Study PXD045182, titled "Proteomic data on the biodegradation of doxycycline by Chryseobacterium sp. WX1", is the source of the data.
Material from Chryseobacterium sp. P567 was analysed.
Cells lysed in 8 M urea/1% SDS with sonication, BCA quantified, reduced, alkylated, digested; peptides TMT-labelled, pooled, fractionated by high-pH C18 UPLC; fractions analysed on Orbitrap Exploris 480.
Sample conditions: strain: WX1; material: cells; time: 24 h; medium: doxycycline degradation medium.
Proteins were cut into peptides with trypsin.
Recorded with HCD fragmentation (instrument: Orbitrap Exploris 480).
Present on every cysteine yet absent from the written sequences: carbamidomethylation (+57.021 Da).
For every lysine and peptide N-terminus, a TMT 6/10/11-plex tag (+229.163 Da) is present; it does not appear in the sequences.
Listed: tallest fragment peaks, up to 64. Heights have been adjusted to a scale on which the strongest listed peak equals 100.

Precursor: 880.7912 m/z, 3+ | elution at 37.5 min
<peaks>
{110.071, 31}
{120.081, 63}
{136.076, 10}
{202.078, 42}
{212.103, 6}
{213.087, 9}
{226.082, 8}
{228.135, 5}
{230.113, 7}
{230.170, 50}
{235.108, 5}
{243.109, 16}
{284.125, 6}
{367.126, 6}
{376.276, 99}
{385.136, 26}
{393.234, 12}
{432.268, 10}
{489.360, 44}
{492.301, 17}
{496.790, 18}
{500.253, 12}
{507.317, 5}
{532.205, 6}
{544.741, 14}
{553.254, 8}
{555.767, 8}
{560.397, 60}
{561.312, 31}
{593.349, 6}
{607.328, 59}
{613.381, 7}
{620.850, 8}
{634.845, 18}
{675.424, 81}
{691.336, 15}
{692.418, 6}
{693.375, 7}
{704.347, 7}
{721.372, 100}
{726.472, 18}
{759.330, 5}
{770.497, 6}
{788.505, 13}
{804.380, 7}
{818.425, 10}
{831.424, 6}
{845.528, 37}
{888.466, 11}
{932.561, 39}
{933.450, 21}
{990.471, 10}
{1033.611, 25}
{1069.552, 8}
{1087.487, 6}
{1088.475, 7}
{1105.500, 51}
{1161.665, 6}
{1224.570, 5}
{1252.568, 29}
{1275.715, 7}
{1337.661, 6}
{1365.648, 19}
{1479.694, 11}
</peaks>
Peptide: YVDNPN[Deamidated]GDFLNQTSGIDAIK, 0.99
Bonds covered: 19 of 19
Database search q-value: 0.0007
From protein: HmuY protein (EU348_08885, A0A411DLP6)
Neutral mass: 2639.352 Da
Stretches of unproven order: none
Identified fragments:
ion	m/z
y1	376.276
y2	489.360
y3	560.397
y4	675.424
y5	788.505
y6	845.528
y7	932.561
y8	1033.611
y9	1161.665
y10	1275.715
b1	393.234
b2	492.301
b3	607.328
b4	721.372
b5	818.425
b6	933.450
b7	990.471
b8	1105.500
b9	1252.568
b10	1365.648
b11	1479.694
y5-H2O	770.497
b4-NH3	704.347
b8-H2O	1087.487
b8-NH3	1088.475
a4	693.375
a9	1224.570
a10	1337.661
int. NP	212.103
int. PN[Deamidated]	213.087
int. LN	228.135
int. QT	230.113
int. NQ	243.109
int. PN[Deamidated]GD	385.136
int. PN[Deamidated]GDF	532.205
immonium F	120.081
immonium Y	136.076
tag ion	230.170